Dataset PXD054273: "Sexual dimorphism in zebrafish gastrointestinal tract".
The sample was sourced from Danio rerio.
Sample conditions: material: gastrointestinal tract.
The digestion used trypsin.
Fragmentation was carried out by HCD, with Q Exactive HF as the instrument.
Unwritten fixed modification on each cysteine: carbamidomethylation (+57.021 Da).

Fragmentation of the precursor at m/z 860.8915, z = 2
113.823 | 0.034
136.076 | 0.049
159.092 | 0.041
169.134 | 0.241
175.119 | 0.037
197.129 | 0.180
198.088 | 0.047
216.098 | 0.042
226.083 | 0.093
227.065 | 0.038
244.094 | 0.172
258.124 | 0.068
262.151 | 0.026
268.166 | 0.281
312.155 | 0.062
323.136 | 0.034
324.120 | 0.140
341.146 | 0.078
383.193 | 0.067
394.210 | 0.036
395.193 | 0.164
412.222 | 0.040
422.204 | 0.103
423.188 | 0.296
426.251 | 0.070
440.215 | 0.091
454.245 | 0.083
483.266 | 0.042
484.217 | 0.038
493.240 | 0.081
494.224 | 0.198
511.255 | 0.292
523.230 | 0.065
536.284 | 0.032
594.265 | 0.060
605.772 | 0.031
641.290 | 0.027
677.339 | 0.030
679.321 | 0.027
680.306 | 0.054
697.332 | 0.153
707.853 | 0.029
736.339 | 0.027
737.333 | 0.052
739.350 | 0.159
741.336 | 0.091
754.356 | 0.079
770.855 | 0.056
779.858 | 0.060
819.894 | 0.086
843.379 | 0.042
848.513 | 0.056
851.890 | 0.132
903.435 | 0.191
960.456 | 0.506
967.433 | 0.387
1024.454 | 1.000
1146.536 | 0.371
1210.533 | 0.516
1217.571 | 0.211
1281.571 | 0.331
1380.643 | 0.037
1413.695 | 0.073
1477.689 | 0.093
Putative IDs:
1. QDPVAWGPEFANM[Oxidation]SR	almost certain, 99%
Modified residues: oxidation on M13 | Precursor mass error: +0.5 ppm | Intensity explained: 90% | Bonds covered: 11 of 14 | Protein match: Sucrase-isomaltase, intestinal (si, A0AC58HWA7) | Protein positions: 1549-1563 | Organism: Danio rerio | Order not shown by the fragments: Q1-D2, P8-E9, N12-M13
Fragment annotation: y9 at 1024.454 | y10 at 1210.533 | y9-CH4SO at 960.456 | y8 at 967.433 | y10-CH4SO at 1146.536 | y11 at 1281.571 | b4-NH3 at 423.188 | b5 at 511.255 | internal PVA at 268.166 | internal PV-CO at 169.134 | y11-CH4SO at 1217.571 | b5-NH3 at 494.224 | y8-CH4SO at 903.435 | internal PV at 197.129 | b2 at 244.094 | y13(2+) at 739.350 | b6 at 697.332 | b3-NH3 at 324.120 | prec-H2O(2+) at 851.890 | b4-H2O at 422.204 | b2-H2O at 226.083 | y13 at 1477.689 | y6 at 741.336 | b4 at 440.215 | internal PVAW at 454.245 | b5-H2O at 493.240 | b7 at 754.356 | b3 at 341.146 | y13-CH4SO at 1413.695 | internal AW at 258.124 | internal DPVA at 383.193 | y4 at 523.230 | internal DPV at 312.155 | y5 at 594.265 | b6-NH3 at 680.306 | b7-NH3 at 737.333 | a2 at 216.098 | Imm-W at 159.092 | a4 at 412.222 | b2-NH3 at 227.065 | y8(2+) at 484.217 | y1 at 175.119 | y12 at 1380.643 | b3-H2O at 323.136 | y10(2+) at 605.772 | y6-CH4SO at 677.339 | b7-H2O at 736.339 | b6-H2O at 679.321 | y11(2+) at 641.290 | y2 at 262.151